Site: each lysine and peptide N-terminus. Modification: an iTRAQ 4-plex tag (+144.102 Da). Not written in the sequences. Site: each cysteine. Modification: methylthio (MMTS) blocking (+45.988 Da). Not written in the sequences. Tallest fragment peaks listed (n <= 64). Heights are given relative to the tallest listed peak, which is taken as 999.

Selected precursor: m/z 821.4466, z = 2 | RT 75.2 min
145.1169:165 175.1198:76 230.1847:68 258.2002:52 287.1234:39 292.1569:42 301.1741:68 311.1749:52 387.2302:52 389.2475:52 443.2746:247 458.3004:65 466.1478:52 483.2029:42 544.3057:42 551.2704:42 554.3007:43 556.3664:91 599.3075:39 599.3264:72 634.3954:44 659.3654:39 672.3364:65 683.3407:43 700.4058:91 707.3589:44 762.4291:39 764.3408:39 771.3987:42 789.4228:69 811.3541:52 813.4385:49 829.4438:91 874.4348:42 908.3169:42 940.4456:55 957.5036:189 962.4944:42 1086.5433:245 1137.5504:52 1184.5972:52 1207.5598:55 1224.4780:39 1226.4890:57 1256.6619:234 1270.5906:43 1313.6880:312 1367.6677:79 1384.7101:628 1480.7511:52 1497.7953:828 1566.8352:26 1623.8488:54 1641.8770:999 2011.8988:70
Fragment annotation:
175.12 y1+
458.30 y4+
700.41 y6+
829.44 y7+
957.50 y8+
1086.54 y9+
1256.66 y11+
1313.69 y12+
1384.71 y13+
443.27 b4+
556.37 b5+
813.44 b7+
1184.60 b10+
1367.67 y13-NH3+
Likeliest peptide: LAGGIEQENQAVLR (prob. 0.99)
Mods: only the fixed ones; Molecular formula: C67[13C]3H120N21[15N]O23; Calculated monoisotopic mass: 1640.8968 Da; Precursor error: -11.0 ppm; Taxon: Acidithiobacillus ferrooxidans; Residues whose order the peaks leave open: N9-Q10, A11-L13

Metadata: The analysed material came from Acidithiobacillus ferrooxidans ATCC 53993. Sample details: strain: ATCC 53993; material: cells; itraq mix: control (114), adapted to 100 mM CdSO4 (115), 60 min shock in 75 mM CdSO4 (116). The proteins were cleaved with trypsin. Mass spectrometer: TripleTOF 5600.